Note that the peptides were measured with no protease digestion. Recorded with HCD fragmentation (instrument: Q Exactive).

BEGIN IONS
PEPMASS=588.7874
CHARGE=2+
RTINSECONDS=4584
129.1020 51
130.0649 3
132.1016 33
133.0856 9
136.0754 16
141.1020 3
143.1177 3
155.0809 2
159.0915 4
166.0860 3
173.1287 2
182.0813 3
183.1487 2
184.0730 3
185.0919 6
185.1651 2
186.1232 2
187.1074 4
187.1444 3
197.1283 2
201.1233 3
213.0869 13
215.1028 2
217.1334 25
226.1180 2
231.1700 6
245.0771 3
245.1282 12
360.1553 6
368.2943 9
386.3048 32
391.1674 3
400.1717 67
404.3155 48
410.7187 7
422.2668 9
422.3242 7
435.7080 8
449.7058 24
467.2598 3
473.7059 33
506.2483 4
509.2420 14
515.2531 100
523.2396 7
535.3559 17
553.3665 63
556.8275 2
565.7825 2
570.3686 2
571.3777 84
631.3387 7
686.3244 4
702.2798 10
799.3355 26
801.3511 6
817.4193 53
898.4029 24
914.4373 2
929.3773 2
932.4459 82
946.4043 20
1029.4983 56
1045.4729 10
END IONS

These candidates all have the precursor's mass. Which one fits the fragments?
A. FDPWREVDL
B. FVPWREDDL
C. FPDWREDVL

Best fit: C
Match counts for b and y ions: 8 for A, 5 for B and 13 for C.

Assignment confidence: 99%
Peaks accounted for: 132.1016 (y1), 159.0915 (imm. W), 185.0919 (PD-CO internal), 187.1074 (DV-CO internal), 213.0869 (PD internal), 215.1028 (DV internal), 217.1334 (a2), 231.1700 (y2), 245.0771 (ED internal), 245.1282 (b2), 360.1553 (b3), 473.7059 (b7 2+), 506.2483 (y8-H2O 2+), 515.2531 (y8 2+), 523.2396 (b8 2+), 631.3387 (y5), 799.3355 (PDWRED internal), 817.4193 (y6), 914.4373 (y7-H2O), 929.3773 (b7-NH3), 932.4459 (y7), 946.4043 (b7), 1029.4983 (y8), 1045.4729 (b8)